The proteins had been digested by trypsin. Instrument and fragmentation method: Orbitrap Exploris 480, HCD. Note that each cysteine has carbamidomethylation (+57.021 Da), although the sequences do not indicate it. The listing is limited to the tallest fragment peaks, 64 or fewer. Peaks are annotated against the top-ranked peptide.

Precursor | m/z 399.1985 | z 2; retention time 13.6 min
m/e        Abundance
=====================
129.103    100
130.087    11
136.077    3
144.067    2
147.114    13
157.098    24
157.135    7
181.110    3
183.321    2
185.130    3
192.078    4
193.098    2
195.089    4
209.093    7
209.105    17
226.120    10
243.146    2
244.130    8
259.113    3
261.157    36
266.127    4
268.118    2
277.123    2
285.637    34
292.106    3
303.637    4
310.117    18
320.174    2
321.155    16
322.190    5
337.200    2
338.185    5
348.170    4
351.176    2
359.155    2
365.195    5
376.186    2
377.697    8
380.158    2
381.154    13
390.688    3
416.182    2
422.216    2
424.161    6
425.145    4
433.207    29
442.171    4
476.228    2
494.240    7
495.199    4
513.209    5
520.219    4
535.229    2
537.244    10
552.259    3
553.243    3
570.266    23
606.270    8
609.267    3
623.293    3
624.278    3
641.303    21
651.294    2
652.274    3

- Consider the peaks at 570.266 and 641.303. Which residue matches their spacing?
  The peaks are 71.037 apart, matching alanine (A) with residue mass 71.037.

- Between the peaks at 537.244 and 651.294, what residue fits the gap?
  The gap amounts to 114.050; the matching residue is asparagine (N) at residue mass 114.043.

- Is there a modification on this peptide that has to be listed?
  Yes, this peptide carries carbamylation on the N-terminus.

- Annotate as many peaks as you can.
  - 147.114: y1 +K
- 261.157: y2 +N
- 376.186: y3 +D
- 433.207: y4 +G
- 570.266: y5 +H
- 285.637: y5++
- 641.303: y6 +A
- 321.155: y6++
- 157.098: b1 +[Carbamyl]-I
- 365.195: b3 +AH
- 422.216: b4 +G
- 537.244: b5 +D
- 651.294: b6 +N
- 130.087: y1-NH3
- 243.146: y2-H2O
- 244.130: y2-NH3
- 359.155: y3-NH3
- 416.182: y4-NH3
- 552.259: y5-H2O
- 553.243: y5-NH3
- 277.123: y5-NH3++
- 623.293: y6-H2O
- 624.278: y6-NH3
- 129.103: a1
- 337.200: a3
- 390.688: parent-NH3++
- 181.110: int. AH-CO
- 195.089: int. HG
- 209.105: int. AH
- 266.127: int. AHG
- 310.117: int. HGD
- 381.154: int. AHGD
- 424.161: int. HGDN

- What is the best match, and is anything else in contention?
  [Carbamyl]-IAHGDNK [90%]

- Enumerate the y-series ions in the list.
  y1, y2, y3, y4, y5 and y6.

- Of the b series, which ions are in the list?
  b1, b3, b4, b5 and b6.

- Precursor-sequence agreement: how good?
  The m/z should be 399.1987 in theory, so the error is -0.4 ppm.